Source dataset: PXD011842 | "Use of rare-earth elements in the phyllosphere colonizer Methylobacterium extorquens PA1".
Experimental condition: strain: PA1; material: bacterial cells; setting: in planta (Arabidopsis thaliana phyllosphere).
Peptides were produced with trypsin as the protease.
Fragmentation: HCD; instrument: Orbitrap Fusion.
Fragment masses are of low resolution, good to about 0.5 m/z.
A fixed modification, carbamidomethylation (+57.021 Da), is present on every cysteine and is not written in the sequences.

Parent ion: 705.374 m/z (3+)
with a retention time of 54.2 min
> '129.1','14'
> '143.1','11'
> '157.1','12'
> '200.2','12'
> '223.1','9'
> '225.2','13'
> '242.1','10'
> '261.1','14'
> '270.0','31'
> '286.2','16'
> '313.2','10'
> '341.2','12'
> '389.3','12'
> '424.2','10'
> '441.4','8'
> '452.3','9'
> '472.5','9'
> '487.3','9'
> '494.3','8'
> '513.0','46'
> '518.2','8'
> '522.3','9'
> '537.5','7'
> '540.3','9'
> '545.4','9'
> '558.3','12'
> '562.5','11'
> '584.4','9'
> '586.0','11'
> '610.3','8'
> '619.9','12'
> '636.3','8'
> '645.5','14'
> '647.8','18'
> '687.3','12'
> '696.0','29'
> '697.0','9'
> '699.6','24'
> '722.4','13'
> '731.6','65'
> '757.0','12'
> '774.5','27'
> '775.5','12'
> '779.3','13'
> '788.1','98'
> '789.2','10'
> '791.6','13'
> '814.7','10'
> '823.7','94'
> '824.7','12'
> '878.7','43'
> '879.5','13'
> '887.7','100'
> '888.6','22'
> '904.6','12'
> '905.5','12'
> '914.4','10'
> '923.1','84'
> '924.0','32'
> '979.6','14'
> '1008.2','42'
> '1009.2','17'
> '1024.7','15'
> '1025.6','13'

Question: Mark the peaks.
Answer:
y18^2	887.7
y16^2	788.1
y17^2	823.7
y19^2	923.1
y15^2	731.6
b11^2	513.0
y21^2	1008.2
b3	270.0
y14^2	696.0
precursor-18^3	699.6
a2 or y1-18	129.1
y20^2	979.6
y3	261.1
y13^2	645.5
b4	341.2
y9	904.6
b2	157.1
y4	389.3
a3	242.1
y11^2	545.4
b6	540.3
b6-18	522.3
y5	518.2
a5	441.4

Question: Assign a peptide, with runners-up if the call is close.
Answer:
- VGLAQAIATAEGKAEGEEKGGK (very high)